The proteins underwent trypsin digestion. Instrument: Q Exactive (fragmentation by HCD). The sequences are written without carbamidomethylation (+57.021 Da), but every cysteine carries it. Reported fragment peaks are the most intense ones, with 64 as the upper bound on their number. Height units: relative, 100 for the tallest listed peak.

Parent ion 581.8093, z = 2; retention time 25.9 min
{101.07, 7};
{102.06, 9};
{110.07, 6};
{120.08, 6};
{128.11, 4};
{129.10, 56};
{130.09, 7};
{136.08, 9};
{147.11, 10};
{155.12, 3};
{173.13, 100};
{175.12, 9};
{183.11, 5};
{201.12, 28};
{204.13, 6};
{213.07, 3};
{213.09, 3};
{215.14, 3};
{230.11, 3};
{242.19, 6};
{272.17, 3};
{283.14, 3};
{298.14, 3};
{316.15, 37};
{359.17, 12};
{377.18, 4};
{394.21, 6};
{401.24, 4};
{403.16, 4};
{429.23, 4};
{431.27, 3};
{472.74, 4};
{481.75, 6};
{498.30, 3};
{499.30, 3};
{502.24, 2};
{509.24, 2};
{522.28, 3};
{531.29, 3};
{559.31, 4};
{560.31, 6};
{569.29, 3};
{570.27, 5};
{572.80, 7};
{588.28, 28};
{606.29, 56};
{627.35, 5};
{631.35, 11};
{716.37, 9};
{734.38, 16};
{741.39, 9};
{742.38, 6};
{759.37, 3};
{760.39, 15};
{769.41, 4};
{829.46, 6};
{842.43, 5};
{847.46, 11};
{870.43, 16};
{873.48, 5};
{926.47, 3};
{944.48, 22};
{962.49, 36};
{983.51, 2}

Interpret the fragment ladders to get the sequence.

The neutral mass is 1161.604 Da for the 2+ precursor at m/z 581.8093.

y series, read from the C-terminus, beginning at water plus a proton (19.018):
y1 147.11: +128.09 = K
y2 204.13: +57.02 = G
y3 394.21: +190.08 = W(+3.99)
y4 509.24: +115.03 = D
y5 606.29: +97.05 = P
y6 734.38: +128.09 = K
y7 847.46: +113.08 = L/I
y8 962.49: +115.03 = D
Whole peptide (MH+) minus the last y ion: 200.12 = possibly L/I + S, or T + V (order not shown)

With a proton (1.007) as the starting point, the b ladder from the N-terminus reads:
b2 201.12: +200.11 = possibly L/I + S, or T + V (order not shown)
b3 316.15: +115.03 = D
b4 429.23: +113.08 = L/I
b(n) 769.41: +340.18 = an unassigned stretch
Delta (MH+ - H2O - last b): 375.19 = an unassigned stretch

Sequence with mass gaps: (200.11 Da)DLKPDW[Trp->Kynurenin]GK. L is written for L/I.

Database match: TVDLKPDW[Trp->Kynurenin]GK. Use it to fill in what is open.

Gap 200.11 -> TV (200.116)
The whole peptide comes to 1161.603 Da, against 1161.604 measured.

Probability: 90%
Fragment matches: 173.13 is a2 | 129.10 is y1-H2O | 606.29 is y5 | 316.15 is b3 | 962.49 is y8 | 588.28 is y5-H2O | 201.12 is b2 | 944.48 is y8-H2O | 734.38 is y6 | 847.46 is y7 | 147.11 is y1 | 716.37 is y6-H2O | 572.80 is parent-H2O++ | 130.09 is y1-NH3 | 394.21 is y3 | 204.13 is y2 | 481.75 is y8++ | 829.46 is y7-H2O | 242.19 is int LK | 183.11 is b2-H2O | 429.23 is b4 | 403.16 is int PDW[Trp->Kynurenin] | 472.74 is y8-H2O++ | 769.41 is b7 | 401.24 is a4 | 377.18 is y3-NH3 | 213.09 is int PD | 522.28 is y9-H2O++ | 298.14 is b3-H2O | 509.24 is y4